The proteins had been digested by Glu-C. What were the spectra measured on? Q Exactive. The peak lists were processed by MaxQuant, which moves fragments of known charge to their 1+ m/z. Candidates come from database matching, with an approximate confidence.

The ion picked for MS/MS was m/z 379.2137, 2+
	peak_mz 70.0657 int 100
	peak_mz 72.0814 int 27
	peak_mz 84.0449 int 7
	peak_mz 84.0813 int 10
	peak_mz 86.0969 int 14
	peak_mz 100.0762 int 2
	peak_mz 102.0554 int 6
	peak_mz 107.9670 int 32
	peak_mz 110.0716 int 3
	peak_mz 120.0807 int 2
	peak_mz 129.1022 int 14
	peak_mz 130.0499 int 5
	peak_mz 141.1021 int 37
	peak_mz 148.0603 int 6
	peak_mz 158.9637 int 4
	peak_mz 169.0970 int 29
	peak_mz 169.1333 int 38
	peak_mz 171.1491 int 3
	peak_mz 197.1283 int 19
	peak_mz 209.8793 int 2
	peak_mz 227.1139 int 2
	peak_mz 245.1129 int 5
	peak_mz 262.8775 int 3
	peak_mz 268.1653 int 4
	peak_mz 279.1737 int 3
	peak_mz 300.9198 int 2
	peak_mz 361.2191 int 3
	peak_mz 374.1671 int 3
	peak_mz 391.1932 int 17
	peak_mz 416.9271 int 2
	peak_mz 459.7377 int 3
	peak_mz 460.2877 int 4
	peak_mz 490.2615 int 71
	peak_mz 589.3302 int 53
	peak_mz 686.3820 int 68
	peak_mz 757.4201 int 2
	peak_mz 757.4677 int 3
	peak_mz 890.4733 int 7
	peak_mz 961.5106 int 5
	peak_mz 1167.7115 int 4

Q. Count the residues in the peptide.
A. Number of residues: 7.

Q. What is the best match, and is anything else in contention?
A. APVVSRE (0.99)

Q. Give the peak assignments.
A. immonium P 70.07 | y4+ 490.26 | y6+ 686.38 | y5+ 589.33 | int. PV-CO 169.13 | a2+ 141.10 | b2+ 169.10 | immonium V 72.08 | int. PV 197.13 | y3+ 391.19 | immonium E-H2O 84.04 | y1+ 148.06 | immonium E 102.06 | y1-H2O+ 130.05 | b3+ 268.17 | y3-NH3+ 374.17 | prec+ 757.42

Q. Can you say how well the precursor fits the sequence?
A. The m/z calculates to 379.2138, so the error is -0.2 ppm.

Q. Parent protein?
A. AH receptor-interacting protein (AIP, O00170), residues 299 to 305.